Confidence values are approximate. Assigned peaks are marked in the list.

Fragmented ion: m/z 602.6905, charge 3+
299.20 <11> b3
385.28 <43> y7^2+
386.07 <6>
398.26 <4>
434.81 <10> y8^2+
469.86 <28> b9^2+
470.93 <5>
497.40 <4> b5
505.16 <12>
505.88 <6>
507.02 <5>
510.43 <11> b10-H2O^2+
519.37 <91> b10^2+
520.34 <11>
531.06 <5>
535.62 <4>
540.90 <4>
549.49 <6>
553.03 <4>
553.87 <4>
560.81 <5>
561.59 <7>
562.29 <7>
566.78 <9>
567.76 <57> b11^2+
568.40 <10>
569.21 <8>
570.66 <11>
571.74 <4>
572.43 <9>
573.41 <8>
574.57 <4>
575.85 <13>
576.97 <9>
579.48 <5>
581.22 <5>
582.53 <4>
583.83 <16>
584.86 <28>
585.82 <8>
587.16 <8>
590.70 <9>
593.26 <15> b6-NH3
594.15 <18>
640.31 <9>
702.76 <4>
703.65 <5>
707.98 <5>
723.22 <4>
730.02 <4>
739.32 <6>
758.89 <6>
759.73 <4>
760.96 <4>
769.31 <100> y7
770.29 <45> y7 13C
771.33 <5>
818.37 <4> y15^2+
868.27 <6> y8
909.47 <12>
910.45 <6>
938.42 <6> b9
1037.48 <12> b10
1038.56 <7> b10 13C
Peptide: VAKPTLSQIVPVNGNLR (secure, 99%)
PTMs: none; Formula: C80H140N24O23; Precursor error: -1.5 ppm; Share of listed intensity explained: 56%; Cleavages seen: 6 of 16; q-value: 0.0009; Protein match: Uncharacterized protein (A0A220K8I0); Neutral mass: 1805.050 Da

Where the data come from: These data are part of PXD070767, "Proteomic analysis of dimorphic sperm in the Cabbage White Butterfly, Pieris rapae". The origin of the sample is Pieris rapae rapae. The protease used was trypsin. Data were collected with CID fragmentation on Orbitrap Fusion Lumos. The fragment scans are low resolution (about ±0.5 m/z).